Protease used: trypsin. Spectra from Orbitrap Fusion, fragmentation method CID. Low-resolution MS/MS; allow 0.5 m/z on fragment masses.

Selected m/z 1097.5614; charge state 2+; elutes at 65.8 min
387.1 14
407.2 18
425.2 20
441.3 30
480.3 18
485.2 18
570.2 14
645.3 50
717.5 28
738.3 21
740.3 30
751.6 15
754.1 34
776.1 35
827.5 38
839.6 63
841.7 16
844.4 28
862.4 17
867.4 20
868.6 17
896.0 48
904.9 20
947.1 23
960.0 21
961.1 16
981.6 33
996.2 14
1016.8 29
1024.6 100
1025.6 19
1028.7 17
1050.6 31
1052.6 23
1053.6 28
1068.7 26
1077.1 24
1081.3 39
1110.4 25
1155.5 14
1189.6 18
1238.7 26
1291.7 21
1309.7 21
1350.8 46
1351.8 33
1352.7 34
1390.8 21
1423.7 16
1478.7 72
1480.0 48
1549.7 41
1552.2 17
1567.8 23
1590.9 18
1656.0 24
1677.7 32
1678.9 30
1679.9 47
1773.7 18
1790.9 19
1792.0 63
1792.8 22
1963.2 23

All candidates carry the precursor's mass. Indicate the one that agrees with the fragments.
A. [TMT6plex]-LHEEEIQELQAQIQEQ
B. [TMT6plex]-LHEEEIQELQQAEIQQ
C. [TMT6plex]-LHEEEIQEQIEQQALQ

Option A. Matched b and y ions stand at 15 for A, 11 for B and 7 for C.

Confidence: 0.99
Peak annotations: y5 = 645.3, y7 = 844.4, b2 = 480.3, b4 = 738.3, b5 = 867.4, b9 = 1350.8, b10 = 1478.7, b11 = 1549.7, b12 = 1677.7, b12(2+) = 839.6, b13 = 1790.9, b13(2+) = 896.0, b14(2+) = 960.0, b15(2+) = 1024.6, y3-NH3 = 387.1, y11-H2O = 1309.7, y13-H2O = 1567.8, b13-NH3 = 1773.7, b9 isotope = 1351.8